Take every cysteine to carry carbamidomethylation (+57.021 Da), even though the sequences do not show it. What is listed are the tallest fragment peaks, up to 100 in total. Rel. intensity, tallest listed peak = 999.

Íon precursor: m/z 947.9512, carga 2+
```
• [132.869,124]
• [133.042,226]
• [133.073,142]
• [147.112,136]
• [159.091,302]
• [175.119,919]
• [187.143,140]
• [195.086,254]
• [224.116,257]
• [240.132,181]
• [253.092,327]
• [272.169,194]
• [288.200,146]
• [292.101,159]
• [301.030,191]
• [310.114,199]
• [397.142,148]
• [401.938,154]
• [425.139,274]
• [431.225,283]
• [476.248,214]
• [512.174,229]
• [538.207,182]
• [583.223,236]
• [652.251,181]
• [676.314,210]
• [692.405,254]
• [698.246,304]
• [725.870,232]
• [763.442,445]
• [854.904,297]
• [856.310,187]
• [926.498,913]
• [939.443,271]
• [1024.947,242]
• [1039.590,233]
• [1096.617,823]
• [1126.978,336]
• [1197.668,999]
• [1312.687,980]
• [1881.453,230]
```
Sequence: WSDGHDTGIYAYQLLR
Estimated confidence: 99%
Not ruled out: none in contention
Elemental formula: C86H123N23O26
Calculated monoisotopic mass: 1893.9010 Da
Backbone bonds with an ion: 10 of 15
Source protein: Gamma-butyrobetaine hydroxylase-like N-terminal domain-containing protein (NITMOv2_3423, A0A0K2GFS4)
Matched peaks:
* 159.09 = immonium W
* 175.12 = y1
* 195.09 = internal GH
* 253.09 = internal HD
* 288.20 = y2
* 310.11 = internal DGH
* 397.14 = internal SDGH
* 425.14 = internal DGHD
* 476.25 = internal AYQL
* 583.22 = b5
* 692.41 = y5
* 698.25 = b6
* 763.44 = y6
* 854.90 = y15++
* 856.31 = b8
* 926.50 = y7
* 939.44 = p-NH3++
* 1039.59 = y8
* 1096.62 = y9
* 1197.67 = y10
* 1312.69 = y11

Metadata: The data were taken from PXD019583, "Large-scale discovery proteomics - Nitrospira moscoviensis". Sample from Nitrospira moscoviensis. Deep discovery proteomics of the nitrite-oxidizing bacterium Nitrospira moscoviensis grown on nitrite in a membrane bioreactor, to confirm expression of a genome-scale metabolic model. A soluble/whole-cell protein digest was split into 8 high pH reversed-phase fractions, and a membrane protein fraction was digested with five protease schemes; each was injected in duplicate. The sample: run type: fraction series; strain: M-1; genome: NZ_CP011801.1; material: cells; medium: NOB mineral salts medium with nitrite; setting: membrane bioreactor, steady state; extract: soluble protein fraction, high pH reversed-phase fractionated; fraction: high pH fraction 6. The sample was digested using trypsin. Analysis was carried out on Q Exactive.